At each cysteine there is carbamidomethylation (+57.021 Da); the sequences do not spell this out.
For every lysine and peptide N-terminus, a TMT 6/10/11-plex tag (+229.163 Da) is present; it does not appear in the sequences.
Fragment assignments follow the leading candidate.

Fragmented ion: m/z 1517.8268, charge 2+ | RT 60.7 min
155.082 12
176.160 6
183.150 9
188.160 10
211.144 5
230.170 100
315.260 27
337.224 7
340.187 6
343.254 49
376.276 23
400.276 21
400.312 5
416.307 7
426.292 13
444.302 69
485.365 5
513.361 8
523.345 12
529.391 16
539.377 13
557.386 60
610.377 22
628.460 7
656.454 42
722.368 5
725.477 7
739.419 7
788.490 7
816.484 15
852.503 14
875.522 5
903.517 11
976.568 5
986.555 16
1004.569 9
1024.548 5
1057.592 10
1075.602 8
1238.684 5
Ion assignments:
mz,ion
155.082,int. PG
183.150,int. PL-CO
211.144,int. PL
230.170,intact tag
315.260,a1
340.187,int. PLE
343.254,b1
376.276,y1
416.307,a2
426.292,b2-H2O
444.302,b2
523.345,y2
529.391,a3
539.377,b3-H2O
557.386,b3
610.377,y3
628.460,a4
656.454,b4
739.419,y4
788.490,a5
816.484,b5
852.503,y5
875.522,a6
903.517,b6
976.568,a7
986.555,b7-H2O
1004.569,b7
1024.548,y7
1057.592,b8-H2O
1075.602,b8
1238.684,y9
Suggested sequence: LTLVCSTAPGPLELDLTGDLESFK
Confidence: confident, 99%
Mods: only the fixed ones; Monoisotopic mass: 3033.6350 Da; Mass error: +1.3 ppm; Explained intensity: 89%; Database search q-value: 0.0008; Source protein: Rho GDP-dissociation inhibitor 1 (Arhgdia, Q99PT1); Protein positions: 75-98; Organism: Mus musculus; Order not shown by the fragments: P9-D15, L16-T17, G18-D19

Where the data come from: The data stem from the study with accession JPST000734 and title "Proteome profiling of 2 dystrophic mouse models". In terms of species, the sample is from Mus musculus. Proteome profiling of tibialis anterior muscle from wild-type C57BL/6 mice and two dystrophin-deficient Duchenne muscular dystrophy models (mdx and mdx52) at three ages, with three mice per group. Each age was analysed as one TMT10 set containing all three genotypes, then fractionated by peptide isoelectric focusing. Experimental condition: strain: C57BL/6 background; material: tibialis anterior muscle; health: mixed: healthy and Duchenne muscular dystrophy models; time: 80 weeks of age; multiplexed genotypes: wild type, mdx, mdx52 (3 mice each); fraction: IEF fraction 16. Enzyme: trypsin. Instrument: Q Exactive (fragmentation by HCD).